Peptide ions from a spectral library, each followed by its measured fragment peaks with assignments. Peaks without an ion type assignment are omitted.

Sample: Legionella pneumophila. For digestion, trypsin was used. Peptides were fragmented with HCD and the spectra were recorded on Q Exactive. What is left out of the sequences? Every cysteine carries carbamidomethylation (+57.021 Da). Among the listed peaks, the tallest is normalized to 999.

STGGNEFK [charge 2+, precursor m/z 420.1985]
102.06 | 25 <imm. E>
120.08 | 54 <imm. F>
129.10 | 193 <y1-18>
130.09 | 74 <y1-17>
131.08 | 23 <internal TG-28>
141.07 | 25 <internal TG-18>
147.11 | 141 <y1>
159.08 | 43 <internal TG>
161.09 | 506 <a2>
171.08 | 93 <b2-18>
189.09 | 312 <b2>
228.10 | 42 <b3-18>
229.09 | 50 <internal GGN>
244.09 | 54 <internal NE>
276.17 | 31 <y2-18>
294.18 | 264 <y2>
301.11 | 32 <internal GNE>
330.14 | 21 <internal TGGN>
358.14 | 91 <internal GGNE>
376.68 | 35 <y7^2>
405.21 | 44 <y3-18>
411.19 | 58 <precursor-18^2>
537.27 | 46 <y4>
594.29 | 140 <y5>
634.28 | 33 <y6-17>
651.31 | 999 <y6>
734.35 | 24 <y7-18>
752.36 | 64 <y7>
Estimated probability: 99%